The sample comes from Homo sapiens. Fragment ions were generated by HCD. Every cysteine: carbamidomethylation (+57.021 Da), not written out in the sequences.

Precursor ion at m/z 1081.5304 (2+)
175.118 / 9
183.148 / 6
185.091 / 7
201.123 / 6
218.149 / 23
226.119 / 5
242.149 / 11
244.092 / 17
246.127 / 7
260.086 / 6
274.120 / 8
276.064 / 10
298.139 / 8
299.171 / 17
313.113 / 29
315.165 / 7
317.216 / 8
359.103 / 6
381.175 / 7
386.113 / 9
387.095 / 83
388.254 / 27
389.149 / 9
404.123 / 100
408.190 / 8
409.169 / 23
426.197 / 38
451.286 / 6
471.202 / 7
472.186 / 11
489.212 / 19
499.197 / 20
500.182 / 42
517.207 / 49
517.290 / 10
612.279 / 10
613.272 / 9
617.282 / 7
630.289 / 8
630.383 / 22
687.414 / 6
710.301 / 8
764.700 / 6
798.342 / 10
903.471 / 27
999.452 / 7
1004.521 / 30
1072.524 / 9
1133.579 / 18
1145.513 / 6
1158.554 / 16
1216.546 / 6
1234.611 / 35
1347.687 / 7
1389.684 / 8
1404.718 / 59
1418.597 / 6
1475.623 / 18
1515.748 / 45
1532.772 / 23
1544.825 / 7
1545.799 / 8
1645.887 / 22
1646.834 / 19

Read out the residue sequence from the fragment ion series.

Neutral precursor mass: 2161.046 Da, from m/z 1081.5304 at charge 2+.

With water plus a proton (19.018) as the starting point, the y ladder from the C-terminus reads:
y2 218.149: +199.131 = maybe A + K; order not shown
y3 317.216: +99.067 = V
y4 388.254: +71.038 = A
y5 517.290: +129.036 = E
y6 630.383: +113.093 = L/I
y(n) 903.471: +273.088 = a gap, not read here
y(n) 1004.521: +101.050 = T
y(n) 1133.579: +129.058 = E
y(n) 1234.611: +101.032 = T
y(n) 1347.687: +113.076 = L/I
y(n) 1404.718: +57.031 = G
y(n) 1532.772: +128.054 = Q
Remainder from the last y ion to MH+: 629.28 = a gap, not read here

b series, N-terminal residue first, counted from a proton (1.007):
b2 244.092: +243.085 = maybe D + Q, or E + N, or G + W; order not shown
b3 404.123: +160.031 = C(+57.02)
b4 517.207: +113.084 = L/I
b5 630.289: +113.082 = L/I
b(n) 1158.554: +528.265 = a gap, not read here

These steps get as far as [243.085]CLLQGLTET[273.088]LEAV[199.131], leaving the gaps open. Leu and Ile weigh the same, so both are written L.

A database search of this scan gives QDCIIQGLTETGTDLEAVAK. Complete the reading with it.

The gap of 243.085 is QD, calculated 243.086.
The gap of 273.088 is GTD, calculated 273.096.
The gap of 199.131 is AK, calculated 199.132.
Total: 2161.057 Da calculated, 2161.046 Da from the precursor.

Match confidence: confident, 99%
Peak annotations: y2 218.149, y3 317.216, y4 388.254, y5 517.290, y6 630.383, y9 903.471, y10 1004.521, y11 1133.579, y12 1234.611, y13 1347.687, y14 1404.718, y15 1532.772, b2 244.092, b3 404.123, b4 517.207, b5 630.289, b10 1158.554, y2-NH3 201.123, y15-NH3 1515.748, b3-H2O 386.113, b3-NH3 387.095, b4-H2O 499.197, b4-NH3 500.182, b5-H2O 612.279, b5-NH3 613.272, b7-NH3 798.342, a4 489.212, precursor-H2O²⁺ 1072.524, int IQ 242.149, int CI-CO 246.127, int CI 274.120, int DC 276.064, int IQG 299.171, int DCI 389.149